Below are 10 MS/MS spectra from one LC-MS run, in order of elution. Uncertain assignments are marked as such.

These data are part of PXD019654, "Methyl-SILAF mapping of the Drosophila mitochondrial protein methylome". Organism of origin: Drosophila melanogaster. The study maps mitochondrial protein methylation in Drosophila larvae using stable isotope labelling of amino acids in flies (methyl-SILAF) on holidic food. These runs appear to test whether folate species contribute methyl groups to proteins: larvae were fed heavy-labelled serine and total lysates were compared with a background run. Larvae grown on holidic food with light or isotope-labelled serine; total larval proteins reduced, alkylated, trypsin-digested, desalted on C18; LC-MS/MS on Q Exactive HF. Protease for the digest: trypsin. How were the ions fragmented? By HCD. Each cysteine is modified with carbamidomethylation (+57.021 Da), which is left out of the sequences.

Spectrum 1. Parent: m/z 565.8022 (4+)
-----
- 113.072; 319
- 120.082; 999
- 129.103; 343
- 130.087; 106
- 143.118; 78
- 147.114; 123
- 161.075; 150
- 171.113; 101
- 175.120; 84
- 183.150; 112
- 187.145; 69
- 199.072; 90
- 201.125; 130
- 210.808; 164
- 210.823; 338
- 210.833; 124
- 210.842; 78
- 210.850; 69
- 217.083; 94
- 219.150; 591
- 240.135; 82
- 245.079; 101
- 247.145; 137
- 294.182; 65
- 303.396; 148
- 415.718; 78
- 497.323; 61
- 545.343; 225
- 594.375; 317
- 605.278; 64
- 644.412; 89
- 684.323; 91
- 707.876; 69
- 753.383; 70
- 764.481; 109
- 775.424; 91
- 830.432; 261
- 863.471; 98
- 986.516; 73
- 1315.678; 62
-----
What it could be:
1. FVESAPTIVKEDIPKEEAEK picked at isotope +1, 90%
Chemical formula: C101H163N23O35
Cleavages seen: 7 of 19
Taxon: Drosophila melanogaster
Fragment assignments: 120.082 immonium F, 129.103 y1-H2O+, 130.087 y1-NH3+, 147.114 y1+, 199.072 internal ES-H2O, 217.083 internal ES, 219.150 a2+, 245.079 internal ED, 247.145 b2+, 415.718 y7++, 605.278 y5+, 684.323 internal PKEEAE, 707.876 y12++, 830.432 y7+, 863.471 y15++, 1315.678 y11+

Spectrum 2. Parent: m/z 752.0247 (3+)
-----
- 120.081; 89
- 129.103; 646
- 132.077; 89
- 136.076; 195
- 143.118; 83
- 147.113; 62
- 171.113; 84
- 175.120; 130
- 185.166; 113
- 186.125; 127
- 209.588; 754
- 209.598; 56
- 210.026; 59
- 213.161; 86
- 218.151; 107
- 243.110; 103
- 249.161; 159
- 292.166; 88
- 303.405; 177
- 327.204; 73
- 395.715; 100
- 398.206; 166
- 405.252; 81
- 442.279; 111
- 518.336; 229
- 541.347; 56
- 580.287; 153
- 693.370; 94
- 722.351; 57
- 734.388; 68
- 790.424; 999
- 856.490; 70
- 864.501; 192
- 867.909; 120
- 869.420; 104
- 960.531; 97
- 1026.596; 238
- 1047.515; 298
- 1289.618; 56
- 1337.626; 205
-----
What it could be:
1. IGSDCDKEINCGLPLYNQR picked at isotope +2, 90%
Chemical formula: C93H150N28O33S2
Cleavages seen: 6 of 18
Fragment assignments: 136.076 immonium Y, 143.118 a2+, 171.113 b2+, 175.120 y1+, 395.715 y6++, 580.287 y4+, 693.370 y5+, 790.424 y6+, 960.531 y8+

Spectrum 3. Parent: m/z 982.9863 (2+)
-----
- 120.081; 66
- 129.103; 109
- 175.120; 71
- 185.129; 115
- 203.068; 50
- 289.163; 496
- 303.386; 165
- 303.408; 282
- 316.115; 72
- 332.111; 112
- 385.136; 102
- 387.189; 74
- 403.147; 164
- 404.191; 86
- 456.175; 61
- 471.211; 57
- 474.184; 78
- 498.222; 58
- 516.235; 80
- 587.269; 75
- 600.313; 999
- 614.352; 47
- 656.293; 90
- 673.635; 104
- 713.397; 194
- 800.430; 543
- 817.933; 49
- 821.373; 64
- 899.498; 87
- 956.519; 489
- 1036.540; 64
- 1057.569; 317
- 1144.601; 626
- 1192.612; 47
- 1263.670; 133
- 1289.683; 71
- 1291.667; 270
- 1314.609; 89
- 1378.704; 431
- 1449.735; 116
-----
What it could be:
1. LASDEASFSTGVSLPVDGGR, 99%
Chemical formula: C83H133N23O32
Cleavages seen: 15 of 19
Specificity: one end was not made by the enzyme
Fragment assignments: 120.081 immonium F, 175.120 y1+, 185.129 b2+, 203.068 internal SD, 289.163 y3+, 316.115 internal DEA, 332.111 internal SDE, 387.189 b4+, 403.147 internal ASDE, 404.191 y4+, 498.222 b5-H2O+, 516.235 b5+, 587.269 b6+, 600.313 y6+, 656.293 b7-H2O+, 713.397 y7+, 800.430 y8+, 821.373 b8+, 899.498 y9+, 956.519 y10+, 1057.569 y11+, 1144.601 y12+, 1291.667 y13+, 1378.704 y14+, 1449.735 y15+

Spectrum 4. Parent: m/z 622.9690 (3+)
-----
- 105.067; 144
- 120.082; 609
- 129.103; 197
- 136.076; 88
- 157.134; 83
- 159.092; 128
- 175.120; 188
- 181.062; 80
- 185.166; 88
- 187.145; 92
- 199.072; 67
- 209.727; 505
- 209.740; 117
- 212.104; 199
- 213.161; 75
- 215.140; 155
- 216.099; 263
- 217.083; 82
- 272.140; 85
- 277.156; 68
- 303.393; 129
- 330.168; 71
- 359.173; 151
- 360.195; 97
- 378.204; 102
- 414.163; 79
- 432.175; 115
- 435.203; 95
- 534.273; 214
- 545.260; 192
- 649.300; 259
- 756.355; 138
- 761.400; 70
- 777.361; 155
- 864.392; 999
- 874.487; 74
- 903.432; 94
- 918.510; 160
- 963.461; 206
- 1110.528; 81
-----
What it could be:
1. SQSEIPNFVSQDVMER picked at isotope +1, 99%
Chemical formula: C78H124N22O29S
Cleavages seen: 11 of 15
Taxon: Drosophila melanogaster
Fragment assignments: 120.082 immonium F, 175.120 y1+, 199.072 b2-NH3+, 212.104 internal PN, 216.099 b2+, 217.083 internal SE, 330.168 internal SEI, 359.173 internal PNF, 414.163 b4-H2O+, 432.175 b4+, 435.203 y3+, 534.273 y4+, 545.260 b5+, 649.300 y5+, 756.355 b7+, 777.361 y6+, 864.392 y7+, 903.432 b8+, 963.461 y8+, 1110.528 y9+

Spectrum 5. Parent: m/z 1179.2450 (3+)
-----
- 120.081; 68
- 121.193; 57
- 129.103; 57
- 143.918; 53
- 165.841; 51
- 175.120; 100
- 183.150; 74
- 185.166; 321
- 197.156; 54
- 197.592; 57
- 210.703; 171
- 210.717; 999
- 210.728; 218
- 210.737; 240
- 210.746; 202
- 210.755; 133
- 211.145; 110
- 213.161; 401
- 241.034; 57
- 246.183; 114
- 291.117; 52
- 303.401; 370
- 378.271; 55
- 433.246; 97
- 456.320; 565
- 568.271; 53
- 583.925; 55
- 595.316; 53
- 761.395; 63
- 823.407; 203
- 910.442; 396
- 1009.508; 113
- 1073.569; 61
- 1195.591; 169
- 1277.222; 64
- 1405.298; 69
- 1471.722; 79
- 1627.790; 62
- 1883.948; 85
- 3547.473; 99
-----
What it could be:
1. LVLDNGSAASATGDVHGNIDGVFEWVSPEGEHVR picked at isotope +1, 55%
Fragment assignments: 120.081 immonium F, 175.120 y1+, 185.166 a2+, 213.161 b2+, 595.316 b6-NH3+, 823.407 y7+, 910.442 y8+, 1009.508 y9+, 1195.591 y10+, 1627.790 y14+

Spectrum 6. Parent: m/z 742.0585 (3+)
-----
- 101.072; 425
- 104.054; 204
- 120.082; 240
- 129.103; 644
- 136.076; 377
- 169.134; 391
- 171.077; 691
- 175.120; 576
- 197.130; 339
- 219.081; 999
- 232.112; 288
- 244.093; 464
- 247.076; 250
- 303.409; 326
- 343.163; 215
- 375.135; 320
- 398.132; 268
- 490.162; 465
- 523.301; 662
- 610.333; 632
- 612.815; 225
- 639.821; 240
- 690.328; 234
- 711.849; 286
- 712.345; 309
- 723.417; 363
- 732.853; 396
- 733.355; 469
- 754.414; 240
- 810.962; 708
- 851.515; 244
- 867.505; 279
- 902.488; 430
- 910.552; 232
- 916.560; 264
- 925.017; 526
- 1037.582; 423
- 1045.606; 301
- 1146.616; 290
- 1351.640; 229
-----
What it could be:
1. DMQDILNDLKADKISPPGPR picked at isotope +1, 99%
Chemical formula: C95H159N27O32S
Cleavages seen: 11 of 19
Taxon: Drosophila melanogaster
Fragment assignments: 101.072 immonium Q, 104.054 immonium M, 175.120 y1+, 219.081 a2+, 244.093 internal QD, 247.076 b2+, 343.163 internal LND, 375.135 b3+, 490.162 b4+, 523.301 y5+, 610.333 y6+, 723.417 y7+, 754.414 y14++, 810.962 y15++, 851.515 y8+, 867.505 y16++, 925.017 y17++, 1037.582 y10+

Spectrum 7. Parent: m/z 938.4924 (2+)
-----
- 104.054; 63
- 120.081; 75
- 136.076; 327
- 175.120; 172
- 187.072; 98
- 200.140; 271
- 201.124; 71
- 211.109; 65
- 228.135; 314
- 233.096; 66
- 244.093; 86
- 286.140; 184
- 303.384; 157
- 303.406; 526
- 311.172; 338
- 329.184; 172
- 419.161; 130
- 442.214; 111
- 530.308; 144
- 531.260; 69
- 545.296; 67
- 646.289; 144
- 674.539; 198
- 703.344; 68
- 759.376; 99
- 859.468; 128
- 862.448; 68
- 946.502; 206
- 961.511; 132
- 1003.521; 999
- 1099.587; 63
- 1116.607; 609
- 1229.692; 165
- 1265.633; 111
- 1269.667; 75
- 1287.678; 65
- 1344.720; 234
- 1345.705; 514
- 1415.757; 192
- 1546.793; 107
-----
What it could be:
1. NLTMADILGSSEINQLR picked at isotope +1, 99%
Chemical formula: C78H135N23O28S
Cleavages seen: 11 of 16
Fragment assignments: 104.054 immonium M, 175.120 y1+, 187.072 internal AD, 200.140 a2+, 211.109 b2-NH3+, 228.135 b2+, 233.096 internal TM, 311.172 b3-H2O+, 329.184 b3+, 419.161 internal TMAD, 442.214 b4-H2O+, 530.308 y4+, 531.260 b5+, 646.289 b6+, 759.376 b7+, 859.468 y7+, 946.502 y8+, 1003.521 y9+, 1099.587 y10-NH3+, 1116.607 y10+, 1229.692 y11+, 1344.720 y12+, 1415.757 y13+, 1546.793 y14+

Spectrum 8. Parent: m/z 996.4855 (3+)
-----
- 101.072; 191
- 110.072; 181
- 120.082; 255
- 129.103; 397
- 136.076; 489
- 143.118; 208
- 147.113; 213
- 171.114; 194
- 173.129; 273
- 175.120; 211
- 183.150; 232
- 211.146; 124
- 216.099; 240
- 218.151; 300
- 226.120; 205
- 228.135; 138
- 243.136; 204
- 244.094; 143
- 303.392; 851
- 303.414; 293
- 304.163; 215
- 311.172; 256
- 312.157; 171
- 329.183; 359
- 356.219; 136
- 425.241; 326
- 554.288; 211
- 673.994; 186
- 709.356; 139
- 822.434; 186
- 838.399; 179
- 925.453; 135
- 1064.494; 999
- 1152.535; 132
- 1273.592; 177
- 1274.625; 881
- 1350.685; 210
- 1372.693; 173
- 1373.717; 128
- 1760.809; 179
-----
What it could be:
1. QSLLELVCFHNN[Deamidated]QEPIPEEYIEER, 40%
2. QSLLELVCFHN[Deamidated]NQEPIPEEYIEER, 35%
3. QSLLELVCFHNNQ[Deamidated]EPIPEEYIEER, 10%
Taxon: Drosophila melanogaster
Fragment assignments (best match): 101.072 a1+, 110.072 immonium H, 120.082 immonium F, 136.076 immonium Y, 175.120 y1+, 183.150 internal PI-CO, 211.146 internal PI, 216.099 b2+, 243.136 internal LE, 244.094 internal N[Deamidated]Q, 304.163 y2+, 311.172 b3-H2O+, 312.157 b3-NH3+, 329.183 b3+, 356.219 internal LLE, 425.241 b4-NH3+, 554.288 b5-NH3+, 709.356 y5+, 838.399 y6+, 1064.494 y8+, 1273.592 y20++, 1274.625 y10+, 1760.809 y14+

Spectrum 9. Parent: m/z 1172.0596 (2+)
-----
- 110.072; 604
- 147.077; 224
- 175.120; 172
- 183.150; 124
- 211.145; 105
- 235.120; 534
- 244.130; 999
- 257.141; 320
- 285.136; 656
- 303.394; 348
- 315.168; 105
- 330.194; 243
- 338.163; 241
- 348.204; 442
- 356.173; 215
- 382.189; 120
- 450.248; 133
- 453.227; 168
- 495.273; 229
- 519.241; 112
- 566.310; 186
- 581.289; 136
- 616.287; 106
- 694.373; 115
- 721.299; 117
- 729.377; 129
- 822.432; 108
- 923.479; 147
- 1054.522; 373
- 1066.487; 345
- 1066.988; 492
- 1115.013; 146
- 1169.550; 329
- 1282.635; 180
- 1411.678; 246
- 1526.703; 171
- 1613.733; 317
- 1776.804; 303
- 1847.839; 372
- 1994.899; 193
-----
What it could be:
1. IPHFAYSDEIDMTQLMQFR picked at isotope +1, 99%
Chemical formula: C105H156N26O31S2
Cleavages seen: 17 of 18
Taxon: Drosophila melanogaster
Fragment assignments: 110.072 immonium H, 175.120 y1+, 183.150 a2+, 211.145 b2+, 235.120 internal PH, 257.141 internal HF-CO, 285.136 internal HF, 330.194 b3-H2O+, 348.204 b3+, 356.173 internal HFA, 382.189 internal PHF, 450.248 y3+, 453.227 internal PHFA, 495.273 b4+, 519.241 internal HFAY, 566.310 b5+, 581.289 y4+, 616.287 internal PHFAY, 694.373 y5+, 729.377 b6+, 822.432 y6+, 923.479 y7+, 1054.522 y8+, 1066.487 y17++, 1066.988 y17++ isotope, 1115.013 y18++, 1169.550 y9+, 1282.635 y10+, 1411.678 y11+, 1526.703 y12+, 1613.733 y13+, 1776.804 y14+, 1847.839 y15+, 1994.899 y16+

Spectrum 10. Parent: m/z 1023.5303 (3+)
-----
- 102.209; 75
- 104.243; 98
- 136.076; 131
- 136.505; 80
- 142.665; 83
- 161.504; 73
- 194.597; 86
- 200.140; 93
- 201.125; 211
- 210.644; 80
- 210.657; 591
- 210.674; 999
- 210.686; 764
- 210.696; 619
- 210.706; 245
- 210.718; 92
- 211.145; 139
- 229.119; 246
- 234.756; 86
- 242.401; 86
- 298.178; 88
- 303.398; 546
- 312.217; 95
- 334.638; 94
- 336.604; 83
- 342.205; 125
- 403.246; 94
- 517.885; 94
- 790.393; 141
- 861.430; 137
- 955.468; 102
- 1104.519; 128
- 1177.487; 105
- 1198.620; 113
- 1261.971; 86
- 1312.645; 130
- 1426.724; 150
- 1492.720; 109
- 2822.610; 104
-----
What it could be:
1. DLLVDEFITHELPLSQINEAFDLMHK picked at isotope +1, 60%
Fragment assignments: 201.125 a2+, 229.119 b2+, 342.205 b3+, 790.393 y6+, 861.430 y7+, 1104.519 y9+, 1312.645 b11+